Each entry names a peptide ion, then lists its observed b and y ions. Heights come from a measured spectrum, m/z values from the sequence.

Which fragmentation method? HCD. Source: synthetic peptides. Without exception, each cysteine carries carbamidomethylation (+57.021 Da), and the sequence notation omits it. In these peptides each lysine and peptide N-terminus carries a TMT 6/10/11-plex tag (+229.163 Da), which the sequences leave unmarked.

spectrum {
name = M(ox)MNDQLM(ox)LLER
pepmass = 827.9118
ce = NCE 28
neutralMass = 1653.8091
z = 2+
# mz I Ion
1 1278.618 180 y10
2 1125.494 170 b7
3 978.459 130 b6
4 918.508 900 y7
5 865.375 240 b5
6 737.316 940 b4
7 677.365 90 y5
8 622.289 90 b3
9 530.330 170 y4
10 508.246 100 b2
11 417.246 180 y3
12 377.206 380 b1
13 304.162 110 y2
14 175.119 1000 y1
}

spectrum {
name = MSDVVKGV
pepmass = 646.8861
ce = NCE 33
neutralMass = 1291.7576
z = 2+
# mz I Ion
1 932.561 330 y7
2 845.529 100 y6
3 761.406 290 b5
4 730.502 620 y5
5 662.338 360 b4
6 631.434 300 y4
7 588.347 410 b7^2+
8 563.270 1000 b3
9 559.836 790 b6^2+
10 532.366 400 y3
11 448.243 140 b2
12 361.211 450 b1
}

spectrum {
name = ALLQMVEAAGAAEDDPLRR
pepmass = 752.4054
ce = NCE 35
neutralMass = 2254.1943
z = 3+
# mz I Ion
1 1714.852 80 b15
2 1599.825 30 b14
3 1484.798 20 b13
4 1284.718 30 b11
5 1241.623 20 y12
6 1213.681 20 b10
7 1156.660 60 b9
8 1099.549 30 y10
9 1085.623 60 b8
10 1041.049 50 b18^2+
11 1014.586 100 b7
12 978.004 20 y18^2+
13 921.462 30 y17^2+
14 885.543 110 b6
15 864.920 20 y16^2+
16 786.474 250 b5
17 771.411 10 y6
18 655.434 240 b4
19 621.315 50 y12^2+
20 585.797 20 y11^2+
21 550.278 20 y10^2+
22 541.357 130 y4
23 527.375 120 b3
24 414.291 100 b2
25 386.209 30 y6^2+
26 328.696 150 y5^2+
27 301.207 80 b1
28 271.182 1000 y4^2+
29 175.119 190 y1
}